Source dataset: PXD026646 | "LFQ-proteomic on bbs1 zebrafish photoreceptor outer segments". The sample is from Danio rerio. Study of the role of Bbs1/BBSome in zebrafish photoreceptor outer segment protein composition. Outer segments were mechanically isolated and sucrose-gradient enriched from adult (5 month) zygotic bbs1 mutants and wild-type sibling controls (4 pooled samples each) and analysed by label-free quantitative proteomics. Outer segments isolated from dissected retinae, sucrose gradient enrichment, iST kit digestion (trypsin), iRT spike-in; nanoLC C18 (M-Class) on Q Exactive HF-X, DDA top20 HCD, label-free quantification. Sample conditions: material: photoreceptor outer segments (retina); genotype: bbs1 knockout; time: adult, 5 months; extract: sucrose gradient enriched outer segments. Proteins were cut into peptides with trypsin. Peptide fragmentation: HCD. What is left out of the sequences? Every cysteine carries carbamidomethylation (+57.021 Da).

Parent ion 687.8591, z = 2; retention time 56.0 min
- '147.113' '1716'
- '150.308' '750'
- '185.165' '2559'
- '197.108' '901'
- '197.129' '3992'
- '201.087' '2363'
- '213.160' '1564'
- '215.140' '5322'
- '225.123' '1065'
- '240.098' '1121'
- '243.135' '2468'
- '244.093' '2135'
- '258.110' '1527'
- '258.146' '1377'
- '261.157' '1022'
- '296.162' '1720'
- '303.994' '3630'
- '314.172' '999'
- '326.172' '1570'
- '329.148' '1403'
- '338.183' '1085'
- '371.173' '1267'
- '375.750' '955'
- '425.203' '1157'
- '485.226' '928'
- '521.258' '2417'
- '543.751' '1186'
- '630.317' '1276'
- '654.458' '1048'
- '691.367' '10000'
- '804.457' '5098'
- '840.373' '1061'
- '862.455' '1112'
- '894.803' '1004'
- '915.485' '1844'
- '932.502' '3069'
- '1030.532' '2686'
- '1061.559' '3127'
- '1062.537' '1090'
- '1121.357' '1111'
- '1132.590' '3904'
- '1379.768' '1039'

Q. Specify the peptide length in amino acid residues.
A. Number of residues: 13.

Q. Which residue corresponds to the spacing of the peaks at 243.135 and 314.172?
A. Subtraction gives 71.037, which matches the residue mass of alanine (A) (71.037).

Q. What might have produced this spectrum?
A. ELAEQLGLSTGEK, probability 0.99

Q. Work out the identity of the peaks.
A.
m/z 147.113: y1
m/z 521.258: y5
m/z 691.367: y7
m/z 804.457: y8
m/z 932.502: y9
m/z 1061.559: y10
m/z 1132.590: y11
m/z 243.135: b2
m/z 314.172: b3
m/z 258.146: y2-H2O
m/z 915.485: y9-NH3
m/z 225.123: b2-H2O
m/z 296.162: b3-H2O
m/z 425.203: b4-H2O
m/z 215.140: a2
m/z 201.087: int. AE
m/z 240.098: int. EQ-H2O
m/z 258.110: int. EQ
m/z 329.148: int. AEQ

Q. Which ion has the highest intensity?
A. The signal at m/z 691.367 is annotated y7: the last 7 residues (GLSTGEK), charge 1+.

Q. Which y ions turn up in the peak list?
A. y1, y5, y7, y8, y9, y10 and y11.